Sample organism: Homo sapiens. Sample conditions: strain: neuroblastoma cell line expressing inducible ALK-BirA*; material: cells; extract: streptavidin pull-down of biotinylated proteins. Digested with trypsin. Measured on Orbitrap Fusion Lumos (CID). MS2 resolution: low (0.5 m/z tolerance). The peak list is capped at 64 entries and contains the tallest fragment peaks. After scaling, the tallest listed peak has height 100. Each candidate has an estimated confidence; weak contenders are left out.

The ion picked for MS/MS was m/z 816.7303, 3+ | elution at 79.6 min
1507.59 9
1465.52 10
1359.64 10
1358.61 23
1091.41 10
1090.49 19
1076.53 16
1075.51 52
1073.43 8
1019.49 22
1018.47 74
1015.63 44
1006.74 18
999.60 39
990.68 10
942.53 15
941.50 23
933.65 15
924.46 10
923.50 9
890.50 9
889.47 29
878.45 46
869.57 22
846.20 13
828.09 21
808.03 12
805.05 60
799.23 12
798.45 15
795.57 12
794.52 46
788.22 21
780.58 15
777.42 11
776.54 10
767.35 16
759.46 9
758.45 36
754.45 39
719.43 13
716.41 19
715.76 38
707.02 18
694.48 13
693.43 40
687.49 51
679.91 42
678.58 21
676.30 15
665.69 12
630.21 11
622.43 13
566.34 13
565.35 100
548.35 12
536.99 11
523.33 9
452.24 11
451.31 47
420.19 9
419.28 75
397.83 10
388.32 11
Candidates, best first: {"[TMTpro]-NPGGQMEGPWC[Methylthio]FTQNK[TMTpro]": "99%"}
Mods: a TMTpro tag on the N-terminus, methylthio (MMTS) blocking on C11 and a TMTpro tag on K16 | Molecular formula: C94[13C]14H164N24[15N]4O30S3 | Theoretical neutral mass: 2447.1681 Da | Mass error: +0.4 ppm | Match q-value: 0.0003 | Neutral mass: 2447.169 Da
Fragment matches:
  565.35 y2
  419.28 b1
  1018.47 b7
  1075.51 b8
  687.49 y8(2+)
  451.31 y1
  878.45 b13(2+)
  794.52 y4
  1015.63 y15(2+)
  679.91 b10(2+)
  693.43 y3
  754.45 b11(2+)
  999.60 b15(2+)
  715.76 y9(2+)
  758.45 b5
  889.47 b6
  1358.61 b10
  941.50 y5
  1019.49 b7 M+1
  869.57 b13-H2O(2+)
  828.09 b12(2+)
  1090.49 y6
  707.02 y9-H2O(2+)
  1076.53 b8 M+1
  933.65 b14-H2O(2+)
  780.58 y10(2+)
  694.48 y3 M+1
  566.34 y2 M+1
  846.20 y11(2+)
  548.35 y2-NH3
  795.57 y4 M+1
  777.42 y4-NH3
  452.24 y1 M+1
  397.83 y4(2+)
  1091.41 y6 M+1
  924.46 y5-NH3
  1359.64 b10 M+1
  420.19 b1 M+1
  923.50 y5-H2O
  890.50 b6 M+1
  759.46 b5 M+1
  1507.59 b11